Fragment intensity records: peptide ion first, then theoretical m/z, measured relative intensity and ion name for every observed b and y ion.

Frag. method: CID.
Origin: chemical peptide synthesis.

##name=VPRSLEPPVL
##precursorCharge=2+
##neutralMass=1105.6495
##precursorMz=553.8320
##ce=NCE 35
#;mz;relative abundance;assignment
1;328.223;30;y3
2;390.224;20;b7 2+
3;425.276;539;y4
4;438.751;190;b8 2+
5;488.285;999;b9 2+
6;504.298;30;y9 2+
7;682.388;529;b6
8;779.441;40;b7
9;876.494;20;b8
10;975.562;20;b9

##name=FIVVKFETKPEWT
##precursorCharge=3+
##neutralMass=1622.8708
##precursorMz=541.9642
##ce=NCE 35
#;mz;relative abundance;assignment
1;261.160;158;b2
2;360.228;26;b3
3;482.779;26;b8 2+
4;519.251;13;y8 2+
5;532.240;39;y4
6;583.298;13;y9 2+
7;632.832;92;y10 2+
8;660.335;26;y5
9;682.366;999;y11 2+
10;738.909;118;y12 2+
11;752.914;92;b12 2+
12;761.383;13;y6

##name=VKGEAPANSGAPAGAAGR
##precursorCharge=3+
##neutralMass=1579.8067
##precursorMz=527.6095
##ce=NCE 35
#;mz;relative abundance;assignment
1;232.140;10;y2
2;300.167;999;y7 2+
3;303.178;30;y3
4;335.685;40;y8 2+
5;374.215;30;y4
6;384.206;20;b8 2+
7;407.712;20;y10 2+
8;414.235;20;b4
9;427.722;60;b9 2+
10;431.236;240;y5
11;456.233;40;b10 2+
12;464.733;20;y11 2+
13;485.272;70;b5
14;491.751;559;b11 2+
15;502.273;120;y6
16;540.278;20;b12 2+
17;548.778;50;y13 2+
18;575.796;80;b13 2+
19;584.297;20;y14 2+
20;599.326;879;y7
21;604.307;30;b14 2+
22;639.826;20;b15 2+
23;653.362;20;b7
24;670.363;40;y8
25;675.344;20;b16 2+
26;677.329;10;y16 2+
27;727.385;50;y9
28;767.405;20;b8
29;814.417;20;y10
30;854.437;40;b9
31;911.458;30;b10
32;982.495;330;b11

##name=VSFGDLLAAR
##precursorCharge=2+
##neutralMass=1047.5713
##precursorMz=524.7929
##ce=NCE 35
#;mz;relative abundance;assignment
1;175.119;60;y1
2;187.108;130;b2
3;246.156;140;y2
4;317.193;450;y3
5;334.176;20;b3
6;391.198;50;b4
7;430.277;380;y4
8;431.743;999;y8 2+
9;475.259;120;y9 2+
10;506.225;190;b5
11;543.361;200;y5
12;619.309;120;b6
13;658.388;230;y6
14;715.410;599;y7
15;732.393;190;b7
16;803.430;100;b8
17;862.478;919;y8
18;874.467;50;b9
19;949.510;210;y9

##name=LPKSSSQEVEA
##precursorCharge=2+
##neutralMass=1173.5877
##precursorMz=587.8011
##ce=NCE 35
#;mz;relative abundance;assignment
1;211.144;20;b2
2;219.098;90;y2
3;318.166;50;y3
4;339.239;60;b3
5;426.271;30;b4
6;429.222;120;b8 2+
7;447.209;60;y4
8;478.756;330;b9 2+
9;513.303;50;b5
10;531.259;220;y10 2+
11;543.277;999;b10 2+
12;575.267;20;y5
13;600.335;30;b6
14;662.299;20;y6
15;728.394;120;b7
16;836.363;30;y8
17;857.436;260;b8
18;956.505;719;b9
19;964.458;50;y9
20;1061.511;20;y10

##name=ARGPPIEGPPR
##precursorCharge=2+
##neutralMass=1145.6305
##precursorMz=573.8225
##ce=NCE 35
#;mz;relative abundance;assignment
1;175.119;30;y1
2;228.146;110;b2
3;272.172;20;y2
4;285.167;40;b3
5;369.224;40;y3
6;382.220;20;b4
7;426.246;999;y4
8;431.743;110;y8 2+
9;438.240;20;b9 2+
10;460.253;30;y9 2+
11;479.272;20;b5
12;486.767;20;b10 2+
13;538.304;70;y10 2+
14;555.289;240;y5
15;592.357;70;b6
16;668.373;20;y6
17;721.399;919;b7
18;765.425;100;y7
19;778.421;200;b8
20;862.478;140;y8
21;875.473;20;b9
22;919.500;490;y9
23;972.526;40;b10

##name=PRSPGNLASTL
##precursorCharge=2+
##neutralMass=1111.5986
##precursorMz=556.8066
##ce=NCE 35
#;mz;relative abundance;assignment
1;233.150;106;y2
2;254.161;91;b2
3;305.159;15;b6 2+
4;320.182;91;y3
5;341.193;91;b3
6;361.701;61;b7 2+
7;391.219;45;y4
8;397.219;136;b8 2+
9;438.246;151;b4
10;440.735;212;b9 2+
11;491.259;999;b10 2+
12;495.267;45;b5
13;504.303;61;y5
14;609.310;91;b6
15;722.394;288;b7
16;772.420;454;y8
17;793.432;590;b8
18;859.452;61;y9
19;880.464;166;b9
20;981.511;61;b10